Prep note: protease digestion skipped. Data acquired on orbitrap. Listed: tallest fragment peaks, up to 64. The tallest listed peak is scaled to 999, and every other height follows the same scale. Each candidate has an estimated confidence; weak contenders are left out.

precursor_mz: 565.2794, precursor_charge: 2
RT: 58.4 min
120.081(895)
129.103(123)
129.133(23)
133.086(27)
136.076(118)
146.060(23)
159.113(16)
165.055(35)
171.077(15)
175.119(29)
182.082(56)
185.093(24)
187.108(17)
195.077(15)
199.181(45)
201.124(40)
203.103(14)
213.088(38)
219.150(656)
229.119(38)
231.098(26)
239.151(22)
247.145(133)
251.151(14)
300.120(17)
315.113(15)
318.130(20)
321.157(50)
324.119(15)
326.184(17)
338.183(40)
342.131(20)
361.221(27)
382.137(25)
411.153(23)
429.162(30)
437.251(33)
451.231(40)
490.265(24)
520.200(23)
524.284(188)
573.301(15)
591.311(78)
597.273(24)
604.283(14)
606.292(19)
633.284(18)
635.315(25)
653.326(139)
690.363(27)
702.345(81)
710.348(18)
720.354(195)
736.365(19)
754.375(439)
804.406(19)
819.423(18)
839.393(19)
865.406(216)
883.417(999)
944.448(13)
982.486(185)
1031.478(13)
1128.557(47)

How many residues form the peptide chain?
9 amino acid residues.

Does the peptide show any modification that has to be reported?
No.

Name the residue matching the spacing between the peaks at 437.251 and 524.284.
A residue mass of 87.032, that of serine (S), matches the observed gap of 87.033.

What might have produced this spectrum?
FVETESVRY (99%)

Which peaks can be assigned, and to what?
| m/z | ion |
|---|---|
| 120.081 | Imm-F |
| 136.076 | Imm-Y |
| 159.113 | internal SV-CO |
| 182.082 | y(1) |
| 187.108 | internal SV |
| 201.124 | internal VE-CO |
| 203.103 | internal ET-CO |
| 213.088 | internal ET-H2O |
| 219.150 | a(2) |
| 229.119 | internal VE |
| 231.098 | internal ET |
| 247.145 | b(2) |
| 300.120 | internal TES-H2O |
| 318.130 | internal TES |
| 321.157 | y(2)-NH3 |
| 338.183 | y(2) |
| 437.251 | y(3) |
| 524.284 | y(4) |
| 635.315 | y(5)-H2O |
| 653.326 | y(5) |
| 736.365 | y(6)-H2O |
| 754.375 | y(6) |
| 865.406 | y(7)-H2O |
| 883.417 | y(7) |
| 982.486 | y(8) |

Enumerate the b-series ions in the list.
b2.

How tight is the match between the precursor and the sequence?
Taking 565.2798 as the calculated m/z, the error equals -0.8 ppm.

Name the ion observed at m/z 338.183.
Assignment for m/z 338.183: y(2), i.e. the last 2 residues (RY), charge 1+.